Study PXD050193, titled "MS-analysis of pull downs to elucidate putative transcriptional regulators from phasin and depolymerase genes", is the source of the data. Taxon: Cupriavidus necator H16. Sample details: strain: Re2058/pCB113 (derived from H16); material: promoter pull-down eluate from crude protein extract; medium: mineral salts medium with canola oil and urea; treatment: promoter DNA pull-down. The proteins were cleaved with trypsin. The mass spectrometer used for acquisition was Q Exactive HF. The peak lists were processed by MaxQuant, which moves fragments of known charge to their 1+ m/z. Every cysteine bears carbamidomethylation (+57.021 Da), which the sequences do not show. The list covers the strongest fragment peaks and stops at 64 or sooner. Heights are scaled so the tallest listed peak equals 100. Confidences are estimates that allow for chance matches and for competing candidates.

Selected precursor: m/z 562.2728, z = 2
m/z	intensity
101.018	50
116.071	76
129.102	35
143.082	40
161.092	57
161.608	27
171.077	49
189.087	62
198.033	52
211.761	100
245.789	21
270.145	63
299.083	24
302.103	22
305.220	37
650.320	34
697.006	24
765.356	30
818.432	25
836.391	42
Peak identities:
| m/z | ion |
|---|---|
| 270.145 | b3-H2O |
| 189.087 | b2 |
| 161.092 | a2 |
| 171.077 | b2-H2O |
| 836.391 | y8 |
| 129.102 | y1-H2O |
| 650.320 | y6 |
| 765.356 | y7 |
Potential peptides: {"STVADANGNFK": "90%"}
Calculated mass: 1122.5306 Da
Intensity explained: 43%
Bond coverage: 4 of 10
Measured neutral mass: 1122.531 Da